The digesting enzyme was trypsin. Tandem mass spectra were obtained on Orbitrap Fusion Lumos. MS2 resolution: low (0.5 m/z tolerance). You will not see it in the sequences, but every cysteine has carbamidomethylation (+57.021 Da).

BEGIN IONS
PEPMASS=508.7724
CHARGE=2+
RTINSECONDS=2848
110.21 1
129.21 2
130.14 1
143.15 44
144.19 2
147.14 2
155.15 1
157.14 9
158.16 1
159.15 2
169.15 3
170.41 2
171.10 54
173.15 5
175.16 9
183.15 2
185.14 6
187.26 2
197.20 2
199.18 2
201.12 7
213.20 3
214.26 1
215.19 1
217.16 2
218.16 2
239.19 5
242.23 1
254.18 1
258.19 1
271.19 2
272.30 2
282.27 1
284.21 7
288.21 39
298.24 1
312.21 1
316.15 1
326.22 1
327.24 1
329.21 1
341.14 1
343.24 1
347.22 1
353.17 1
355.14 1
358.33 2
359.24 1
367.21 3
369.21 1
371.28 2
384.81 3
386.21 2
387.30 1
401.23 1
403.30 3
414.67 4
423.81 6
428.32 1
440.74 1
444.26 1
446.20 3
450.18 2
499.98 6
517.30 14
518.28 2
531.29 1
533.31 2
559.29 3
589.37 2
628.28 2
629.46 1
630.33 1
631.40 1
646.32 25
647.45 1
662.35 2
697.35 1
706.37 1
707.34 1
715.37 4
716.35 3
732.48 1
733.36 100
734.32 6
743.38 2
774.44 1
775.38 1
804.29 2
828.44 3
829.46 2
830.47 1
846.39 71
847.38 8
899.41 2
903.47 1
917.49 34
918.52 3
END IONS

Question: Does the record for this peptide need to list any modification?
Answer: No, none to report.

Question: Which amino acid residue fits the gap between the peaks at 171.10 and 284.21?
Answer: The two peaks differ by 113.11; this matches leucine or isoleucine (L/I), residue mass 113.08.

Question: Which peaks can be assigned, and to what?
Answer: 175.16 [y1 +R], 288.21 [y2 +L], 403.30 [y3 +D], 517.30 [y4 +N], 646.32 [y5 +E], 733.36 [y6 +S], 367.21 [y6(2+)], 846.39 [y7 +L], 423.81 [y7(2+)], 917.49 [y8 +A], 171.10 [b2 +VA], 284.21 [b3 +L], 371.28 [b4 +S], 157.14 [y1-H2O], 386.21 [y3-NH3], 628.28 [y5-H2O], 715.37 [y6-H2O], 828.44 [y7-H2O], 143.15 [a2], 518.28 [y4 M+1], 629.46 [y5-H2O M+1], 647.45 [y5 M+1], 734.32 [y6 M+1], 847.38 [y7 M+1], 918.52 [y8 M+1]

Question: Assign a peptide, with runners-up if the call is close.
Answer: VALSENDLR, probability 99%

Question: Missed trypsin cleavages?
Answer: None.

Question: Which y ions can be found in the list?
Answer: y1, y2, y3, y4, y5, y6, y7 and y8.

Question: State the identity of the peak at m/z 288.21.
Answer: For m/z 288.21, the assignment is y2: the last 2 residues (LR), charge 1+.